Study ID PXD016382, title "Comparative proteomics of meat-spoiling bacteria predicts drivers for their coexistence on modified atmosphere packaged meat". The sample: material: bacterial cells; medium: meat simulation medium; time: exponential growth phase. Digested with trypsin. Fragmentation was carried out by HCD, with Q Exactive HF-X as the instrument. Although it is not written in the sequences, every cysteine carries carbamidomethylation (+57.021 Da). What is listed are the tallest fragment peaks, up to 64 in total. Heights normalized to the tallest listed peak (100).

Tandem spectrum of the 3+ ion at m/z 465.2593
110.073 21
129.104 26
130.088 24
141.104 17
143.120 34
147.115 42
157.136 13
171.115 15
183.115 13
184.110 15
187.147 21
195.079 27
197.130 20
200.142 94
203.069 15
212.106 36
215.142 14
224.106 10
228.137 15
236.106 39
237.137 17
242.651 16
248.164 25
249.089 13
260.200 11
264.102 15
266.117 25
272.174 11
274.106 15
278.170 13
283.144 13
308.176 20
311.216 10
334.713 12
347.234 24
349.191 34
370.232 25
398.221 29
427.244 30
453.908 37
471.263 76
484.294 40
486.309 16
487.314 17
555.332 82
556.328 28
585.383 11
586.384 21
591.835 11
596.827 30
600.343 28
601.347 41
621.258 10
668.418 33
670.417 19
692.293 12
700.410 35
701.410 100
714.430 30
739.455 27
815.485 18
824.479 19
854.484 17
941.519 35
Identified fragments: 147.115 y1 | 248.164 y2 | 347.234 y3 | 484.294 y4 | 242.651 y4(2+) | 555.332 y5 | 278.170 y5(2+) | 668.418 y6 | 334.713 y6(2+) | 739.455 y7 | 370.232 y7(2+) | 854.484 y8 | 941.519 y9 | 471.263 y9(2+) | 591.835 y12(2+) | 427.244 y13(3+) | 212.106 b2 | 283.144 b3 | 129.104 y1-18 | 130.088 y1-17 | 195.079 b2-17 | 266.117 b3-17 | 184.110 a2 | 274.106 int SDA | 308.176 int AHV | 110.073 imm. H
Proposed sequence: NPAGLSDALAHVTK 99%
Modifications: none
Elemental formula: C60H100N18O20
Calculated monoisotopic mass: 1392.7361 Da
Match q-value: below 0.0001
From protein: Alanine--tRNA ligase (alaS, A0A7Z8CXM3)
Position in protein: 863-876
Taxon: Carnobacterium divergens
Precursor neutral mass: 1392.756 Da